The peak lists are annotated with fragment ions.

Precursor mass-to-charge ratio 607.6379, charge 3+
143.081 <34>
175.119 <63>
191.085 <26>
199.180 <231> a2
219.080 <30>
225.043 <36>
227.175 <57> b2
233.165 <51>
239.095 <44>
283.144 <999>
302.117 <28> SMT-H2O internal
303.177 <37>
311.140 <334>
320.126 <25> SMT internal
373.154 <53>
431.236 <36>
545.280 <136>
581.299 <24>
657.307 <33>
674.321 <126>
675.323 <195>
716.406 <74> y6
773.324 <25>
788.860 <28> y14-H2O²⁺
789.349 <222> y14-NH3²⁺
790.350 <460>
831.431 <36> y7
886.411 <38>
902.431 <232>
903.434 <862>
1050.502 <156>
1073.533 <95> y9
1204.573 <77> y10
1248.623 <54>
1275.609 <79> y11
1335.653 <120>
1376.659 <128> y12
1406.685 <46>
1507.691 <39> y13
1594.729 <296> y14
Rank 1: IISMTAMNQDGVRQEK, highly likely
Modified residues: none; Chemical formula: C74H129N23O26S2; Theoretical neutral mass: 1819.8921 Da; Intensity explained: 25%; Cleavages seen: 8 of 15; Precursor neutral mass: 1819.892 Da

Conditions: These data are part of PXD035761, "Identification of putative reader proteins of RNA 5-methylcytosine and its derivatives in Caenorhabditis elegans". This sample is of Caenorhabditis elegans origin. Recorded for this sample: material: whole worm lysate, RNA bait pulldown; time: gravid adult; medium: NGM plates with E. coli HB101. Proteolysis: trypsin. Tandem mass spectra were obtained on Q Exactive. Processing: isotope clusters collapsed and converted to charge 1; other peaks left as measured.